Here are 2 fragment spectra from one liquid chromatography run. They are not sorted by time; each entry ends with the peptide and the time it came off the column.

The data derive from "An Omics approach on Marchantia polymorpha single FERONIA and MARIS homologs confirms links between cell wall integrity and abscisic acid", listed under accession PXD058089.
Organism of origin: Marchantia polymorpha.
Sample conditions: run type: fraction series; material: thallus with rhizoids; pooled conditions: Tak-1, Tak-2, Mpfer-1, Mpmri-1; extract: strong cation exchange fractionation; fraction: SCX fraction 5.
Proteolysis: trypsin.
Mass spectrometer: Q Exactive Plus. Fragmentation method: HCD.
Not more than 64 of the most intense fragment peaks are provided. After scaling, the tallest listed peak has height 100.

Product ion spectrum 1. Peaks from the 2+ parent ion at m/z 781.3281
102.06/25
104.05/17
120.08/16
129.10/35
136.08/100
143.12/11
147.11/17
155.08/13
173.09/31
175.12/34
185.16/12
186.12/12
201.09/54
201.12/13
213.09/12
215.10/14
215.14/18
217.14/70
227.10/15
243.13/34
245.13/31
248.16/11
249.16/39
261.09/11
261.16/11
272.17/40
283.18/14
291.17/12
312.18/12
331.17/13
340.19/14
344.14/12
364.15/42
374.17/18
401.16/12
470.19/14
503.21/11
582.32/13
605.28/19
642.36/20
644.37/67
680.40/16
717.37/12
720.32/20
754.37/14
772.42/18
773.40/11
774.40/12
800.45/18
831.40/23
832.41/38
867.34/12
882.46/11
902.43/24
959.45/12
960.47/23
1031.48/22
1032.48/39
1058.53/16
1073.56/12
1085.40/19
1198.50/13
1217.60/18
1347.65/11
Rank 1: AEYIW(+31.99)M(+15.99)DGQEGSK
ID confidence: 90%
Next best: nothing close
Peaks accounted for:
102.06/25 imm(E)
104.05/17 imm(M)
120.08/16 ?
129.10/35 y1-H2O
136.08/100 imm(Y)
143.12/11 ?
147.11/17 y1
155.08/13 ?
173.09/31 a2
175.12/34 ?
185.16/12 ?
186.12/12 ?
201.09/54 b2
201.12/13 ?
213.09/12 ?
215.10/14 ?
215.14/18 ?
217.14/70 ?
227.10/15 ?
243.13/34 ?
245.13/31 ?
248.16/11 ?
249.16/39 ?
261.09/11 ?
261.16/11 ?
272.17/40 ?
283.18/14 ?
291.17/12 y3
312.18/12 ?
331.17/13 ?
340.19/14 ?
344.14/12 ?
364.15/42 b3
374.17/18 ?
401.16/12 ?
470.19/14 ?
503.21/11 ?
582.32/13 ?
605.28/19 y6
642.36/20 ?
644.37/67 ?
680.40/16 ?
717.37/12 ?
720.32/20 y7
754.37/14 ?
772.42/18 ?
773.40/11 ?
774.40/12 ?
800.45/18 ?
831.40/23 ?
832.41/38 ?
867.34/12 y8
882.46/11 ?
902.43/24 ?
959.45/12 ?
960.47/23 ?
1031.48/22 ?
1032.48/39 ?
1058.53/16 ?
1073.56/12 ?
1085.40/19 y9
1198.50/13 y10
1217.60/18 ?
1347.65/11 ?
Elution time: 68.5 minutes

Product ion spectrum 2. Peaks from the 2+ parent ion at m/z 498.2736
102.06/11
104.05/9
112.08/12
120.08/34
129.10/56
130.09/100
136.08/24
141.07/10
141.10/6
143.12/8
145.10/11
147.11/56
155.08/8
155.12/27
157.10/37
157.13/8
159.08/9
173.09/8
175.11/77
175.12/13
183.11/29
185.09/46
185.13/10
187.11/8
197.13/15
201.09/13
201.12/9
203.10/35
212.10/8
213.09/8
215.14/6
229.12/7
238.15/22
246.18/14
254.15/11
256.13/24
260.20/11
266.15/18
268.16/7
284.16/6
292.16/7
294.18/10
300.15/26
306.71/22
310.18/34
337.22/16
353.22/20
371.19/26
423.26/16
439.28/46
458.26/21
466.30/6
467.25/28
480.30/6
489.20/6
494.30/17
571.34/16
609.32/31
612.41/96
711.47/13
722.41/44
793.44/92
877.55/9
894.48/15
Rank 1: TTALDALYK
ID confidence: 99%
Next best: nothing close
Peaks accounted for:
102.06/11 ?
104.05/9 ?
112.08/12 ?
120.08/34 ?
129.10/56 y1-H2O
130.09/100 y1-NH3
136.08/24 imm(Y)
141.07/10 ?
141.10/6 ?
143.12/8 ?
145.10/11 int TA-CO
147.11/56 y1
155.08/8 int TA-H2O
155.12/27 ?
157.10/37 ?
157.13/8 int AL-CO
159.08/9 ?
173.09/8 int TA
175.11/77 a2
175.12/13 ?
183.11/29 ?
185.09/46 b2-H2O
185.13/10 int AL
187.11/8 ?
197.13/15 ?
201.09/13 ?
201.12/9 int LD-CO
203.10/35 b2
212.10/8 ?
213.09/8 ?
215.14/6 ?
229.12/7 int LD
238.15/22 ?
246.18/14 ?
254.15/11 ?
256.13/24 b3-H2O
260.20/11 ?
266.15/18 ?
268.16/7 ?
284.16/6 ?
292.16/7 y2-H2O
294.18/10 ?
300.15/26 int ALD
306.71/22 ?
310.18/34 y2
337.22/16 ?
353.22/20 ?
371.19/26 int ALDA
423.26/16 y3
439.28/46 ?
458.26/21 ?
466.30/6 ?
467.25/28 ?
480.30/6 ?
489.20/6 ?
494.30/17 y4
571.34/16 ?
609.32/31 y5
612.41/96 ?
711.47/13 ?
722.41/44 y6
793.44/92 y7
877.55/9 ?
894.48/15 ?
Elution time: 61.9 minutes